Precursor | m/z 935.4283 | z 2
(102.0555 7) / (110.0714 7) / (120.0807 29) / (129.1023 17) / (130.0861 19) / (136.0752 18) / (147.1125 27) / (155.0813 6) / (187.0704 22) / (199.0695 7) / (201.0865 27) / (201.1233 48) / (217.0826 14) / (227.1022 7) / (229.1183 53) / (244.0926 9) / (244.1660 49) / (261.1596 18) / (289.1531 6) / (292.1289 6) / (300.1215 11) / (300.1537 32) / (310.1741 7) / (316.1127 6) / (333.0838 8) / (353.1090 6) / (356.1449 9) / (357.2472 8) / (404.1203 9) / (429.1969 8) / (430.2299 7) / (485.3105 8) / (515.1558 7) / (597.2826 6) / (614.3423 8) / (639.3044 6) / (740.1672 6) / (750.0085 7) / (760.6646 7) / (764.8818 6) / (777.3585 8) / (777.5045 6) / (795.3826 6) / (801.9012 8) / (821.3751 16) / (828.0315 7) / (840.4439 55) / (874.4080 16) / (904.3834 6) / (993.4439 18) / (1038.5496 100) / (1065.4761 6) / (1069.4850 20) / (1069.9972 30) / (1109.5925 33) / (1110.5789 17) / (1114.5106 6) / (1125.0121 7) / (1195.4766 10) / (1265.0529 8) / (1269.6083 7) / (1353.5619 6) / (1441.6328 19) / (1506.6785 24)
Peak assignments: 147.1125: y1 +K, 244.1660: y2 +P, 357.2472: y3 +L, 485.3105: y4 +Q, 614.3423: y5 +E, 840.4439: y7 +PE, 1038.5496: y9 +PT, 1109.5925: y10 +A, 1269.6083: y11 +C[Carbamidomethyl], 821.3751: y15^2, 229.1183: b2 +DI, 300.1537: b3 +A, 429.1969: b4 +E, 129.1023: y1-H2O, 130.0861: y1-NH3, 777.3585: y14-NH3^2, 201.1233: a2, 201.0865: AE internal, 227.1022: PE internal, 316.1127: AEN[Deamidated] internal, 333.0838: N[Deamidated]GC[Carbamidomethyl] internal, 356.1449: PEE internal, 404.1203: N[Deamidated]GC[Carbamidomethyl]A internal, 597.2826: PEEQL internal, 102.0555: Imm-E
Proposed peptide: DIAEN[Deamidated]GC[Carbamidomethyl]APTPEEQLPK
Estimated confidence: secure
Competing matches: none
Elemental formula: C78H124N20O31S
Mass error: -2.2 ppm
Protein match: DENN domain-containing protein 1A (DENND1A, Q8TEH3)
Residues: 453-469
Organism: Homo sapiens
Precursor neutral mass: 1868.842 Da
Stretches of unproven order: D1-I2, N5-G6, P9-T10, P11-E12

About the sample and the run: In terms of species, the sample is from Homo sapiens. The sample: material: colorectal tissue, microdissected cells (FFPE); clinical group: adenoma. Digest: trypsin. Fragmentation method: HCD.